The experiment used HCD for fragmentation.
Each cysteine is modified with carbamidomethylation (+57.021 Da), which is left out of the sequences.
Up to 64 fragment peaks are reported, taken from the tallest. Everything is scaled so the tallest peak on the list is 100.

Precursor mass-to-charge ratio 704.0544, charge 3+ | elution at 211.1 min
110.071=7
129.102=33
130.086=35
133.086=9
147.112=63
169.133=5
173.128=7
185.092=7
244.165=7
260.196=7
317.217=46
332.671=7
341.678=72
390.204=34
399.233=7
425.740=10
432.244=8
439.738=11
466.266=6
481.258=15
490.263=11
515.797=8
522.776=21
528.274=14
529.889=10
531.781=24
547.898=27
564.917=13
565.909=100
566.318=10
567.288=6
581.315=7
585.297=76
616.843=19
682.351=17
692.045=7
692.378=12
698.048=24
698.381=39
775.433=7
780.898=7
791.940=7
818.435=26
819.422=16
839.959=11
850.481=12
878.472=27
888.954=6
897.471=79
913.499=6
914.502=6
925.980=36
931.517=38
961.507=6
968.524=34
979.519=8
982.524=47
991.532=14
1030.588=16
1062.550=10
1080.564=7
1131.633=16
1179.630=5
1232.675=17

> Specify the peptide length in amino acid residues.
19 amino acid residues.

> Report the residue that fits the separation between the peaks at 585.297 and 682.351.
Delta = 97.054; match: proline (P) (residue mass 97.053).

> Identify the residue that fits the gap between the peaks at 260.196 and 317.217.
The residue matching the gap of 57.021 is glycine (G), residue mass 57.021.

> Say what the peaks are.
129.10: y1-H2O; 130.09: y1-NH3; 147.11: y1; 260.20: y2; 317.22: y3; 332.67: b6-H2O^2; 341.68: b6^2; 390.20: b7^2; 399.23: b3; 432.24: y4; 439.74: b8^2; 466.27: y8^2; 481.26: b9-H2O^2; 490.26: b9^2; 515.80: y9^2; 528.27: b4; 531.78: b10-H2O^2; 566.32: y10^2; 567.29: b5-H2O; 581.32: b11-H2O^2; 585.30: b5; 616.84: y11^2; 682.35: b6; 698.05: parent-H2O^3; 698.38: parent-NH3^3; 775.43: b14^2; 791.94: y15^2; 818.44: y7; 839.96: b15^2; 850.48: a8; 878.47: b8; 888.95: b16-NH3^2; 897.47: b16^2; 913.50: y8-H2O; 914.50: y8-H2O M+1; 925.98: b17^2; 931.52: y8; 961.51: b9-H2O; 968.52: y18-H2O^2; 979.52: b9; 982.52: b18^2; 1030.59: y9; 1062.55: b10-H2O; 1080.56: b10; 1131.63: y10; 1179.63: b11; 1232.68: y11

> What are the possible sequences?
RLEEGPPVTTVLTREDGLK (prob. 99%)